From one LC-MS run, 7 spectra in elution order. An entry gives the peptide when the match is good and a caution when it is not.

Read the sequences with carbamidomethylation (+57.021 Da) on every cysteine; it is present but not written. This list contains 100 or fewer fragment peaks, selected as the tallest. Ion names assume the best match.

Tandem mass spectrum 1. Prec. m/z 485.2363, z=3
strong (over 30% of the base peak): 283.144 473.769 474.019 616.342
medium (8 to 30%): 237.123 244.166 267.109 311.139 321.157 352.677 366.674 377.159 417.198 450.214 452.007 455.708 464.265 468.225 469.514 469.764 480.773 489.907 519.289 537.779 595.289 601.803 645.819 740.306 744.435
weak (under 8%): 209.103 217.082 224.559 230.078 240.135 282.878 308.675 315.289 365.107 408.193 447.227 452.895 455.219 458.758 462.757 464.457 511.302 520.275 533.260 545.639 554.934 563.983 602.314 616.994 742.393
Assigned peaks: {"519.289": "y4", "616.342": "y5", "308.675": "y5++", "744.435": "y6", "537.779": "y9++", "595.289": "y10++", "645.819": "y11++", "237.123": "a2"}
Leading candidate: YTDNSEKPSGK[Lactyl]R
Estimated probability: 85%
Precursor mass error: +1.8 ppm | Matched intensity: 24% | Measured neutral mass: 1452.687 Da

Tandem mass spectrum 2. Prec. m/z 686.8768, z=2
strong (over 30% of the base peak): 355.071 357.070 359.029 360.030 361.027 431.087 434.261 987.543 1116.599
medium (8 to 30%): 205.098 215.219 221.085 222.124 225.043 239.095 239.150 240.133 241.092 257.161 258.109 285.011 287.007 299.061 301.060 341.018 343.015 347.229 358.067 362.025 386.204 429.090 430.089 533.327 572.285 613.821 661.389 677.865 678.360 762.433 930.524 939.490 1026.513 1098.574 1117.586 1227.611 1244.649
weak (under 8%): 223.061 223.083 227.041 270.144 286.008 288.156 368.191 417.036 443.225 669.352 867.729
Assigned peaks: {"347.229": "y2", "434.261": "y3", "533.327": "y4", "661.389": "y5", "762.433": "y6", "930.524": "y8", "987.543": "y9", "1116.599": "y10", "1244.649": "y11", "257.161": "b2", "386.204": "b3", "443.225": "b4", "939.490": "b9", "1026.513": "b10", "613.821": "b11++", "1098.574": "y10-H2O", "1227.611": "y11-NH3", "239.150": "b2-H2O", "240.133": "b2-NH3", "368.191": "b3-H2O", "677.865": "p-H2O++", "678.360": "p-NH3++", "270.144": "int(PAT)"}
Leading candidate: KQEGPATQVSK[Lactyl]K
Estimated probability: 75%
Measured neutral mass: 1371.739 Da

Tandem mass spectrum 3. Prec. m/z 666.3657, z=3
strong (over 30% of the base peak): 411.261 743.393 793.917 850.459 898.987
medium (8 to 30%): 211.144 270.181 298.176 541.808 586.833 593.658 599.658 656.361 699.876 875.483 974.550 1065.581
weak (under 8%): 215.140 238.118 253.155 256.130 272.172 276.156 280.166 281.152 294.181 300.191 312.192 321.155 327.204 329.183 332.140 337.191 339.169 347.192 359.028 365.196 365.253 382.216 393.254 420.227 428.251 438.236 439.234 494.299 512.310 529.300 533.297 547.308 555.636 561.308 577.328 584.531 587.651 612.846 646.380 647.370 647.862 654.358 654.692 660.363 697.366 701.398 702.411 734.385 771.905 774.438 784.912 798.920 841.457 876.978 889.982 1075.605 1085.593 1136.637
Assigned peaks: {"701.398": "y6", "541.808": "y9++", "577.328": "y10++", "612.846": "y11++", "656.361": "y12++", "699.876": "y13++", "743.393": "y14++", "793.917": "y15++", "850.459": "y16++", "898.987": "y17++", "599.658": "y17+++", "298.176": "b2", "411.261": "b3", "512.310": "b4", "1065.581": "y9-NH3", "533.297": "y9-NH3++", "734.385": "y14-H2O++", "784.912": "y15-H2O++", "841.457": "y16-H2O++", "889.982": "y17-H2O++", "280.166": "b2-H2O", "281.152": "b2-NH3", "393.254": "b3-H2O", "494.299": "b4-H2O", "270.181": "a2", "660.363": "p-H2O+++", "211.144": "int(PL)", "215.140": "int(LT)", "294.181": "int(PLT-H2O)", "312.192": "int(PLT)"}
Leading candidate: K[Lactyl]PLTSSSAAPQRPISTQR
Estimated probability: 75%
Measured neutral mass: 1996.075 Da

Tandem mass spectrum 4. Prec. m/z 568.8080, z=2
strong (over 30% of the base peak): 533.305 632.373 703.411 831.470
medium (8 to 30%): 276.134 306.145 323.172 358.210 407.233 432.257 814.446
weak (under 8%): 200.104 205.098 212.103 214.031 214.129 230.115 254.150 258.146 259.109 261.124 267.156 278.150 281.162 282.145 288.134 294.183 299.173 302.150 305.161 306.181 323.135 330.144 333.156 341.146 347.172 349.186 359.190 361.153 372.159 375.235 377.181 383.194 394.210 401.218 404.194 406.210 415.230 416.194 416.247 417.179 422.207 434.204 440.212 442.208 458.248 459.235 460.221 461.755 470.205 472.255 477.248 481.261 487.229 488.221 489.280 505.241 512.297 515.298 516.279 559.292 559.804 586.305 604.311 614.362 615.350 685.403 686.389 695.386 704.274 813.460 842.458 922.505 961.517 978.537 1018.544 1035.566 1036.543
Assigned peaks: {"375.235": "y2", "432.257": "y3", "533.305": "y4", "632.373": "y5", "703.411": "y6", "831.470": "y7", "978.537": "y8", "1035.566": "y9", "306.145": "b3", "434.204": "b4", "505.241": "b5", "604.311": "b6", "358.210": "y2-NH3", "415.230": "y3-NH3", "515.298": "y4-H2O", "516.279": "y4-NH3", "614.362": "y5-H2O", "615.350": "y5-NH3", "685.403": "y6-H2O", "686.389": "y6-NH3", "813.460": "y7-H2O", "814.446": "y7-NH3", "407.233": "y7-H2O++", "961.517": "y8-NH3", "481.261": "y8-NH3++", "288.134": "b3-H2O", "416.194": "b4-H2O", "417.179": "b4-NH3", "487.229": "b5-H2O", "586.305": "b6-H2O", "278.150": "a3", "406.210": "a4", "477.248": "a5", "559.804": "p-H2O++", "200.104": "int(QA)", "205.098": "int(GF)", "258.146": "int(GK[Lactyl])", "276.134": "int(FQ)", "299.173": "int(QAV)", "333.156": "int(GFQ)", "347.172": "int(FQA)", "359.190": "int(TGK[Lactyl])", "404.194": "int(GFQA)"}
Leading candidate: TGFQAVTGK[Lactyl]R
Estimated probability: 75%
Measured neutral mass: 1135.601 Da

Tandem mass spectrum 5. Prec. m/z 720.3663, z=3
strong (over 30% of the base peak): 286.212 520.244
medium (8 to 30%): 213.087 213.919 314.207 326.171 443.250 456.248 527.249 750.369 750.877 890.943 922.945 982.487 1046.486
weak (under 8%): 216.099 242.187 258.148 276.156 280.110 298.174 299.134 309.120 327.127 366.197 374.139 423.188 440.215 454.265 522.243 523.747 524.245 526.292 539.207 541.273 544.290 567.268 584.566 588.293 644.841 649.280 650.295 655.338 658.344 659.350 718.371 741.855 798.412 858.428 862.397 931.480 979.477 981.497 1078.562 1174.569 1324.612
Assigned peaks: {"276.156": "y2", "423.188": "y3", "520.244": "y4", "649.280": "y5", "862.397": "y7", "1046.486": "y9", "523.747": "y9++", "1174.569": "y10", "750.369": "y13++", "314.207": "b2", "443.250": "b3", "544.290": "b4", "658.344": "b5", "258.148": "y2-H2O", "456.248": "y4-CH4SO", "982.487": "y9-CH4SO", "718.371": "y13-CH4SO++", "741.855": "y13-NH3++", "526.292": "b4-H2O", "286.212": "a2", "213.087": "int(PD)", "216.099": "int(TN)", "242.187": "int(IK)", "299.134": "int(PSN)", "326.171": "int(PDI)", "327.127": "int(NPD)", "374.139": "int(EPM[Oxidation])", "440.215": "int(NPDI)", "454.265": "int(PDIK)", "527.249": "int(PSNVE)", "524.245": "y9++ M+1", "659.350": "b5 M+1", "750.877": "y13++ M+1"}
Leading candidate: K[Lactyl]LETNPDIKPSNVEPM[Oxidation]EK isolated at M+2
Estimated probability: 90%
Matched intensity: 78% | Measured neutral mass: 2158.077 Da (M+2 peak)

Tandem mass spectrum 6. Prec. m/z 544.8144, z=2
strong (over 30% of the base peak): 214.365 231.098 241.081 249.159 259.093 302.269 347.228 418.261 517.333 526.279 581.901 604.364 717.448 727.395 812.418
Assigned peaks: {"347.228": "y2", "418.261": "y3", "517.333": "y4", "604.364": "y5", "717.448": "y6", "259.093": "b2", "241.081": "b2-H2O", "231.098": "a2"}
Leading candidate: EEILSVAK[Lactyl]K
Estimated probability: 80%
Runners-up: EEILSVAKK[Lactyl] (5%)
Measured neutral mass: 1087.614 Da

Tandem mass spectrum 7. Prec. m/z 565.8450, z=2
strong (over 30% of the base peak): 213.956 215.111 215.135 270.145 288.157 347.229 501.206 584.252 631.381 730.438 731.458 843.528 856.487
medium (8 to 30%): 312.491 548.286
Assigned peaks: {"347.229": "y2", "631.381": "y5", "730.438": "y6", "843.528": "y7", "288.157": "b3", "270.145": "b3-H2O"}
Leading candidate: SSLLVGNLK[Lactyl]K
Estimated probability: 35%
Measured neutral mass: 1129.675 Da

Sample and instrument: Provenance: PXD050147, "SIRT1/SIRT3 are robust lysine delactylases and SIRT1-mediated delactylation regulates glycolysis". The sample is from Homo sapiens. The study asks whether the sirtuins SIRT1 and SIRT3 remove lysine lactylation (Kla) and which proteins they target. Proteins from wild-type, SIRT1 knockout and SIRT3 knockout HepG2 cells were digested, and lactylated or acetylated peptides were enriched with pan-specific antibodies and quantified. Sample details: strain: HepG2; material: cells; health: hepatoblastoma; genotype: SIRT1 knockout; extract: lysine lactylation peptide enrichment (pan anti-Kla). Digestion of the proteins employed trypsin. Fragmentation: HCD; instrument: Q Exactive HF.